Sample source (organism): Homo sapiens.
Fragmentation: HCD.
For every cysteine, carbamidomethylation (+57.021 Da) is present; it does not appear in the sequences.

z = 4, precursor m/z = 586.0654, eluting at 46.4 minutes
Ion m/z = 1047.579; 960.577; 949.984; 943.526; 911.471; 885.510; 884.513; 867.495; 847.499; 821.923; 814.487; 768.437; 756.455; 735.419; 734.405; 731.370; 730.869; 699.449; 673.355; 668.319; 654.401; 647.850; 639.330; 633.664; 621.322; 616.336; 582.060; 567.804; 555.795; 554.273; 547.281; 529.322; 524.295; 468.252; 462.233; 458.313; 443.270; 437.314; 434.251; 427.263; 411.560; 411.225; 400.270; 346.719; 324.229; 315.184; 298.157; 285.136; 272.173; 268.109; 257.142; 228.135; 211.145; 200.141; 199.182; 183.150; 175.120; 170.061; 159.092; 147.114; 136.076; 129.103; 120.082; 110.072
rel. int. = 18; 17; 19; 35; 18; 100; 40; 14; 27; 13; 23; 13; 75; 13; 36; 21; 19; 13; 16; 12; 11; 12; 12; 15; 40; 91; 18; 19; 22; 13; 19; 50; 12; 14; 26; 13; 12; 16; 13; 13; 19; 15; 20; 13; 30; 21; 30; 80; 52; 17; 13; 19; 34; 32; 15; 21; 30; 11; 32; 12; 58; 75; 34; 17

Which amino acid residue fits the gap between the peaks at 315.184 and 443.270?
The match is lysine (K): gap 128.086, residue mass 128.095.

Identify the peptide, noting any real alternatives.
#1 KWKPPMIDNPSYQGIWKPR (prob. 99%)

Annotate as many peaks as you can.
- 616.336: y10 2+
- 756.455: y6
- 136.076: Y immonium
- 272.173: y2
- 884.513: y7
- 159.092: W immonium
- 298.157: b2-NH3
- 175.120: y1
- 462.233: int. YQGI
- 555.795: b9 2+
- 315.184: b2
- 731.370: y12 2+ iso1
- 400.270: y3
- 567.804: y9 2+
- 547.281: b9-NH3 2+
- 949.984: y16 2+
- 411.560: y10 3+ iso1
- 730.869: y12 2+
- 1047.579: y8
- 673.355: y11 2+
- 411.225: y10 3+
- 633.664: y16 3+
- 867.495: y7-NH3
- 768.437: b6
- 434.251: y7-NH3 2+
- 821.923: b14 2+
- 639.330: b11-NH3 2+
- 647.850: b11 2+
- 443.270: b3
- 524.295: y8 2+

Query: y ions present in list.
y1, y2, y3, y6, y7, y8, y9, y10, y11, y12 and y16.

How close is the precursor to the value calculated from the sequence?
The calculated m/z is 586.0623, so the error is +5.3 ppm.